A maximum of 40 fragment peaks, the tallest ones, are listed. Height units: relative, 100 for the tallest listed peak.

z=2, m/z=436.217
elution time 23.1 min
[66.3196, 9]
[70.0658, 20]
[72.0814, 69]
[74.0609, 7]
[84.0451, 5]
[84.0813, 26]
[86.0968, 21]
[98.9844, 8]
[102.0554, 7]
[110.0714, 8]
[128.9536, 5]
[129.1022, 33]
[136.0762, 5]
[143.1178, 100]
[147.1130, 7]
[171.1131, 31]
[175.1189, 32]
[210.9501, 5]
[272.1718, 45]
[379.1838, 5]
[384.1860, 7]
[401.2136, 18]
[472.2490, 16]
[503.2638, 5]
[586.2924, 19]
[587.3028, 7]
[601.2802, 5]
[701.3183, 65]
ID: AVDNAPER 99%
Calculated mass: 870.4195 Da; Share of listed intensity explained: 66%; Bonds covered: 5 of 7; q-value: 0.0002; Protein: ATP-dependent DNA helicase RRM3 (RRM3, P38766); Position in protein: 485-492; Taxon: Saccharomyces cerevisiae; Order not shown by the fragments: A1-V2, P6-E7
Fragment annotation: y1+ at 175.1189, y3+ at 401.2136, y4+ at 472.2490, y5+ at 586.2924, y6+ at 701.3183, b2+ at 171.1131, y3-NH3+ at 384.1860, a2+ at 143.1178, P immonium at 70.0658, V immonium at 72.0814, E-H2O immonium at 84.0451, E immonium at 102.0554

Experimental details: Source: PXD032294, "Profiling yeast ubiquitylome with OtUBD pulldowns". Species: Saccharomyces cerevisiae. The sample: material: whole cell lysate, affinity pulldown eluate; medium: YPD; time: mid-exponential phase. The digest was prepared with trypsin. The measurements were made on Q Exactive.